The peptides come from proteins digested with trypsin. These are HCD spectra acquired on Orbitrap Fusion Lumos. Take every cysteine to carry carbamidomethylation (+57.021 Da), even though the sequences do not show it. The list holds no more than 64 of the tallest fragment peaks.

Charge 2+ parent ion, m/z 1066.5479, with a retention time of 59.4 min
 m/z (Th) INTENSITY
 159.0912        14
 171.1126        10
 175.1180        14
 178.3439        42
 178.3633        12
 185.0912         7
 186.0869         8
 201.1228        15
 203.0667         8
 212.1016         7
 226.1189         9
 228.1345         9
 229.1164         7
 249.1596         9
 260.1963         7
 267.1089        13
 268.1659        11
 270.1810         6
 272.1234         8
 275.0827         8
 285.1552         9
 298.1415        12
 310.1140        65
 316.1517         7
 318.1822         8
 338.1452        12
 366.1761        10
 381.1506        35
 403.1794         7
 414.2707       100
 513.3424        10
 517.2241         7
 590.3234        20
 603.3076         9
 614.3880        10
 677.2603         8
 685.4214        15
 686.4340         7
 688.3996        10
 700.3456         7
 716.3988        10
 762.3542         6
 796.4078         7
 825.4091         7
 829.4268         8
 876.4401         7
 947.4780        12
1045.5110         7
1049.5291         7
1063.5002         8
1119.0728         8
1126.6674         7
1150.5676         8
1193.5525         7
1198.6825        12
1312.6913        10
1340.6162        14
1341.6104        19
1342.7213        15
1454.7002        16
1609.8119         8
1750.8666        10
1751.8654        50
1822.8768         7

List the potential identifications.
- DSLSNCLSETNLLATVPGLK: 0.99

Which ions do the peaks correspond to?
y4+ at 414.27, y7+ at 685.42, b3-H2O+ at 298.14, int(PGL) at 268.17, y5+ at 513.34, y6+ at 614.39, b6+ at 677.26, b2+ at 203.07, b3+ at 316.15, y2+ at 260.20, y11+ at 1126.67, b4+ at 403.18, b5+ at 517.22

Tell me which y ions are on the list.
y2, y4, y5, y6, y7 and y11.

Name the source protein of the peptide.
Phosphoribosylaminoimidazole-succinocarboxamide synthase, chloroplastic (PUR7, P38025), residues 88 to 107 (other genes whose proteins hold it: 1).

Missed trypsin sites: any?
There are none.

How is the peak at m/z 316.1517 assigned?
m/z 316.1517 is identified as b3+, representing the first 3 residues (DSL), charge 1+.